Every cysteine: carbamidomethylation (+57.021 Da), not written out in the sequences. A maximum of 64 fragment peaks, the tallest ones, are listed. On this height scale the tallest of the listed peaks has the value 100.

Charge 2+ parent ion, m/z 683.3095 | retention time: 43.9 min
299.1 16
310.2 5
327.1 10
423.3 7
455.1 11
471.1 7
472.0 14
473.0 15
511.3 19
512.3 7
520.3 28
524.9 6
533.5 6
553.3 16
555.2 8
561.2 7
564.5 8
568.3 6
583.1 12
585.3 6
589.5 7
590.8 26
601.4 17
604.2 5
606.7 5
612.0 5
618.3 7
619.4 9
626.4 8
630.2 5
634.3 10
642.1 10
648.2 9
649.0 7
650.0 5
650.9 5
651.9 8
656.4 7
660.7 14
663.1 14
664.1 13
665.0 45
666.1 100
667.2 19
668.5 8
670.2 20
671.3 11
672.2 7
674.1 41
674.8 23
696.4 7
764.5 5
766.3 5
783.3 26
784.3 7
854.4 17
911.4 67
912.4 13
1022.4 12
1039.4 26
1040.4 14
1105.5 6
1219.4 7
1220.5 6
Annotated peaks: [(299.1, "a2"), (310.2, "y2"), (327.1, "b2"), (455.1, "b3"), (520.3, "y9^2"), (555.2, "y4"), (583.1, "b5"), (670.2, "y5"), (671.3, "y5 13C"), (674.1, "precursor-H2O^2"), (696.4, "b6"), (766.3, "y6-NH3"), (783.3, "y6"), (784.3, "y6 13C"), (854.4, "y7"), (911.4, "y8"), (912.4, "y8 13C"), (1022.4, "y9-NH3"), (1039.4, "y9"), (1040.4, "y9 13C"), (1219.4, "b10"), (1220.5, "b10 13C")]
Leading candidate: YYQGAIDNMYK, 99%
PTMs: none
Precursor error: -1.9 ppm
Backbone bonds with an ion: 8 of 10
Order not shown by the fragments: N8-M9

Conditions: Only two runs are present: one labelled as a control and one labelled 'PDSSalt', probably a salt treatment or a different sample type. Enzyme used for proteolysis: trypsin. For these spectra the fragmentation method was CID. Low-resolution MS/MS; allow 0.5 m/z on fragment masses.